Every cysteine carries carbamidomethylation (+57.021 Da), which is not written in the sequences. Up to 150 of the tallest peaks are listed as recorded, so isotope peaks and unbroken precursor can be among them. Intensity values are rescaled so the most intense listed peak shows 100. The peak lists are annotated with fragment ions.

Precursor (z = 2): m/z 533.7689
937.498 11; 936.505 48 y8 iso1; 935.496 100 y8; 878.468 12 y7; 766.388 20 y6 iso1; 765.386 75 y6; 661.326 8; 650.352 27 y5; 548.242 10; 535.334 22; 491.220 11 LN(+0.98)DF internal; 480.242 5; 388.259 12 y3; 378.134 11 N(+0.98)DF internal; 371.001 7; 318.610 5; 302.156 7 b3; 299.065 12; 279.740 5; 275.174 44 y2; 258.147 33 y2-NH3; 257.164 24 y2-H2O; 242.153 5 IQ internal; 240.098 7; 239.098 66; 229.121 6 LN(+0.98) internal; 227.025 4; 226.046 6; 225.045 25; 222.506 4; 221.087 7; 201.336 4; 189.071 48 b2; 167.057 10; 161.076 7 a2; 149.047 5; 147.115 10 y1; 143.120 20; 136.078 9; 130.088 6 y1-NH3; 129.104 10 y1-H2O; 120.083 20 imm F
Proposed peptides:
  MGLN(+0.98)DFIQK - 99%
Elemental formula: C47H75N11O15S
Mass error: +6.3 ppm
Explained intensity: 68%
Protein: Serine/threonine-protein kinase Sgk1 (SGK1, O00141)
Precursor neutral mass: 1065.523 Da

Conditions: Sample from Homo sapiens. Digestion of the proteins employed trypsin. Fragmentation: HCD.